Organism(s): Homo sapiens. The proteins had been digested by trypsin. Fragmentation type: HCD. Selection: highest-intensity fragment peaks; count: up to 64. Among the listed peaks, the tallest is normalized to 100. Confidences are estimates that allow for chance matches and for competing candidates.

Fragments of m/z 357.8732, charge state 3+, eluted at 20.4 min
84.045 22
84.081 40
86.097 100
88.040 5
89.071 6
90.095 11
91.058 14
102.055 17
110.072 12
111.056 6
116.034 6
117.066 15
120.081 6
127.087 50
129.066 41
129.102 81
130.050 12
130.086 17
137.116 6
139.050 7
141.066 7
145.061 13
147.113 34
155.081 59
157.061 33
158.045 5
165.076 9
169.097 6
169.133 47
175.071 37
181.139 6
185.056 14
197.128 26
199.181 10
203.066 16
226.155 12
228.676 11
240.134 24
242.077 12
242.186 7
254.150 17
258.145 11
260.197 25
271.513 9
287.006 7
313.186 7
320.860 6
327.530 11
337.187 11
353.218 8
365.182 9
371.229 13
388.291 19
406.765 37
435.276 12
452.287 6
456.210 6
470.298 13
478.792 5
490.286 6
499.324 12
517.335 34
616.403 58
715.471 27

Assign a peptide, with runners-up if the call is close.
N[+0.9840]SGPVVEKLK, probability 99%

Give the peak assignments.
immonium L/I at 86.097; y1-H2O at 129.102; y5 at 616.403; immonium K-NH3 at 84.081; a2 at 175.071; y7 2+ at 406.765; y1 at 147.113; y4 at 517.335; y6 at 715.471; y2 at 260.197; immonium E-H2O at 84.045; y3 at 388.291; y1-NH3 at 130.086; internal-GPV at 254.150; immonium E at 102.055; b2 at 203.066; b2-H2O at 185.056; internal-VEKL at 470.298; internal-EKL at 371.229; b3-H2O at 242.077; y8 2+ at 435.276; y4-H2O at 499.324; y7 3+ at 271.513; internal-GPVV at 353.218; y2-H2O at 242.186; b5 at 456.210; y9 2+ at 478.792; a1 at 88.040